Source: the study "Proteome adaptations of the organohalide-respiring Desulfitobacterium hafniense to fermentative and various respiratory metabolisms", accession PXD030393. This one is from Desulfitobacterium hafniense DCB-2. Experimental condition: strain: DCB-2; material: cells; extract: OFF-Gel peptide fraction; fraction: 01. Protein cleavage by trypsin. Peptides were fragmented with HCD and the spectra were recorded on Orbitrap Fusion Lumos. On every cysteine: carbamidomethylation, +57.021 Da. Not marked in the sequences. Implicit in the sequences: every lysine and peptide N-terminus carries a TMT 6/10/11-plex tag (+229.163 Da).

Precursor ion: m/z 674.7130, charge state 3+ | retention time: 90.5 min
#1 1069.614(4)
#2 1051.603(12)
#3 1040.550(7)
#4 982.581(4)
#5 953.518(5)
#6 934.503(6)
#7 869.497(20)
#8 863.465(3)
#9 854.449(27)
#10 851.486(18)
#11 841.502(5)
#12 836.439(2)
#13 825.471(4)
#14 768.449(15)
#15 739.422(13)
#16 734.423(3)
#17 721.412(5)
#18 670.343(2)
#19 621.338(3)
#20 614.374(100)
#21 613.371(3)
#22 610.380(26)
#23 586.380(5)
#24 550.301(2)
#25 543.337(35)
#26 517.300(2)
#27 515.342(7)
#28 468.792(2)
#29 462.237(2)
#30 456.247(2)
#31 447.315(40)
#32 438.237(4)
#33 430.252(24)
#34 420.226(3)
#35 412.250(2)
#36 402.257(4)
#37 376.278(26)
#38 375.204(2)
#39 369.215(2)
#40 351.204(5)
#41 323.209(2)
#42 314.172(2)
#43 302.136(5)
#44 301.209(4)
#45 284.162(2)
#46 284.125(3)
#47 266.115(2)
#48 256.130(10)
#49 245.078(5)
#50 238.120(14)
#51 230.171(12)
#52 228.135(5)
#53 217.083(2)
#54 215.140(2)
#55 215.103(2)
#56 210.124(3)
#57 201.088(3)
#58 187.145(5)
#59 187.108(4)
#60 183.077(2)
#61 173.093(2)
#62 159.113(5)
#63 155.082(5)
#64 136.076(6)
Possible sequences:
* AEIAPGTLSVDEYAK (prob. 99%)
Modifications: only the fixed ones
Precursor mass error: +4.2 ppm
Intensity explained: 88%
Bonds covered: 13 of 14
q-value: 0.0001
Taxon: Desulfitobacterium hafniense
Neutral mass: 2021.117 Da
Order not fixed by the main ion series: P5-G6
Ions assigned:
immonium Y 136.076
internal PG 155.082
internal SV-CO 159.113
internal SV 187.108
internal TL-CO 187.145
internal VD 215.103
internal TL 215.140
internal DE-CO 217.083
tag ion 230.171
internal PGT-H2O 238.120
internal DE 245.078
internal PGT 256.130
internal SVD-H2O 284.125
b1 301.209
internal SVD 302.136
internal EIA 314.172
internal PGTL 369.215
y1 376.278
a2 402.257
b2 430.252
y2 447.315
internal PGTLS 456.247
a3 515.342
b3 543.337
a4 586.380
y3 610.380
b4 614.374
y4-H2O 721.412
y4 739.422
b6 768.449
y5-H2O 836.439
a7 841.502
b7-H2O 851.486
y5 854.449
b7 869.497
y6 953.518
b8 982.581
y7 1040.550
b9-H2O 1051.603
b9 1069.614